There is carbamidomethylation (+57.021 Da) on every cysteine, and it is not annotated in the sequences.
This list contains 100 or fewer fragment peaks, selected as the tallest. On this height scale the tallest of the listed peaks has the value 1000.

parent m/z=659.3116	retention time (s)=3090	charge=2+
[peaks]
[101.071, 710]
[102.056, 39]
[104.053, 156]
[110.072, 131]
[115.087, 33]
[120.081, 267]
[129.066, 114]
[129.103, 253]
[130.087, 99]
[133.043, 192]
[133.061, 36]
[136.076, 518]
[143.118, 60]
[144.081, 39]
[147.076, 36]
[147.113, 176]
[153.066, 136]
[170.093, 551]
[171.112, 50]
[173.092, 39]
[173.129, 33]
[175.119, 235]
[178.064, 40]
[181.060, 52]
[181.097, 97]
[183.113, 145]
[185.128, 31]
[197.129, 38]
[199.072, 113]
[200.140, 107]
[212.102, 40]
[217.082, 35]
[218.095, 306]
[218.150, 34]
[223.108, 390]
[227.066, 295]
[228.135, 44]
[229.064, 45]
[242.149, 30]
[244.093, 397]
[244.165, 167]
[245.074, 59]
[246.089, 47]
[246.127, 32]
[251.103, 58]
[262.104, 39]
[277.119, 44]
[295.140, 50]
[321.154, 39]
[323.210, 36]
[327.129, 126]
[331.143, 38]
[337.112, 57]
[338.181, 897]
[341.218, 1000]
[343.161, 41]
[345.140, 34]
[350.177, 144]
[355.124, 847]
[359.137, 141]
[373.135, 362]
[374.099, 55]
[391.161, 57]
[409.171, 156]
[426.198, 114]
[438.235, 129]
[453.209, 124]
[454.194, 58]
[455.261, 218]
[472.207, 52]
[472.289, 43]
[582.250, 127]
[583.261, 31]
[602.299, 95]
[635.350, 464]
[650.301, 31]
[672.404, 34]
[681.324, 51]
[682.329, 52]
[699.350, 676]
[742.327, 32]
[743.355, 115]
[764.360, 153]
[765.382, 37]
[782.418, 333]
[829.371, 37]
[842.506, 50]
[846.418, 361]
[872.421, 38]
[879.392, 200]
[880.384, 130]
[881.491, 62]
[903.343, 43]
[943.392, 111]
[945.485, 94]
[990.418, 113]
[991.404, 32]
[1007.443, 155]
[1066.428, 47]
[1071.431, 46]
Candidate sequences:
1. EDQVFPM[Oxidation]NPPK [very strong]
Modified residues: oxidation on M7
Molecular formula: C58H88N14O19S
Mass error: +1.2 ppm
Bonds covered: 9 of 10
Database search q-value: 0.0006
Assigned peaks: Imm-Q 101.07, a1 102.06, Imm-M 104.05, Imm-F 120.08, y1-18 129.10, y1-17 130.09, y1 147.11, a2 217.08, b2-18 227.07, y2 244.17, b2 245.07, y3-18 323.21, y3 341.22, int DQV 343.16, a3 345.14, y6^2 350.18, b3-18 355.12, int PM[Oxidation]N 359.14, b3 373.14, y4-17 438.24, b4-18 454.19, y4 455.26, b4 472.21, y5 602.30, y6-64 635.35, prec-18^2 650.30, y6-17 682.33, y6 699.35, y7-64 782.42, y7 846.42, y8-64 881.49, y8 945.49
Probably mixed in: NMQDM[Oxidation]VEDYR/2 at m/z 658.77, with y1 175.12, b2 246.09, y2 338.18, y3 453.21, y4 582.25, y5 681.32, y7 943.39, y8 1071.43

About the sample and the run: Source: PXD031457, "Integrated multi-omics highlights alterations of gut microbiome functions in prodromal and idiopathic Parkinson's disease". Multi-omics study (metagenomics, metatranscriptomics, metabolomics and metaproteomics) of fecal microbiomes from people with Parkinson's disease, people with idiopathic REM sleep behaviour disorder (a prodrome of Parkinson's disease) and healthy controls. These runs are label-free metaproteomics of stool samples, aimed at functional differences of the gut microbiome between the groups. Sample details: organism: human gut metagenome; material: feces. Digest: trypsin. Source instrument: Q Exactive HF.